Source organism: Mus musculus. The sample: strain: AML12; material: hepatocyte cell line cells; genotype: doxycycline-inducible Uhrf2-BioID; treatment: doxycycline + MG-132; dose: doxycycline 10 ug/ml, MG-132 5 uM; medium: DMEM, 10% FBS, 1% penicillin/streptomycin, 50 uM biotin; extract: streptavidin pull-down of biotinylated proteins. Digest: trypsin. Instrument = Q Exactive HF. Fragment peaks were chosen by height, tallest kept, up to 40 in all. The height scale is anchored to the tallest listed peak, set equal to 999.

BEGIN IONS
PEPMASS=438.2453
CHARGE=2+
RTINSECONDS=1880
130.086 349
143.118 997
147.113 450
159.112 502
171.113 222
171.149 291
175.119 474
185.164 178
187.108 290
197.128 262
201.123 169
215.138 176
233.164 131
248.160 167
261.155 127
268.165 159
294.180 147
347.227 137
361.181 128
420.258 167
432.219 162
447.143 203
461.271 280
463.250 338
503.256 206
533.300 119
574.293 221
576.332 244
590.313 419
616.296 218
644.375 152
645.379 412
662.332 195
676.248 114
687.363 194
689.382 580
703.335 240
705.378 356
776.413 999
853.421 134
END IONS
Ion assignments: y1-NH3 at 130.086, y1 at 147.113, a2 at 159.112, b2 at 187.108, b3-H2O at 268.165, y3 at 347.227, y4 at 461.271, y5 at 590.313, b6 at 616.296, y6 at 689.382, y7 at 776.413
Leading candidate: VSVENSLK [confident]
Modifications: none | Calculated mass: 874.4760 Da | Precursor error: +0.1 ppm | Protein match: Lysine-rich nucleolar protein 1 (Knop1, Q9Z2Q2) | Species: Mus musculus | Measured neutral mass: 874.476 Da | Residues whose order the peaks leave open: none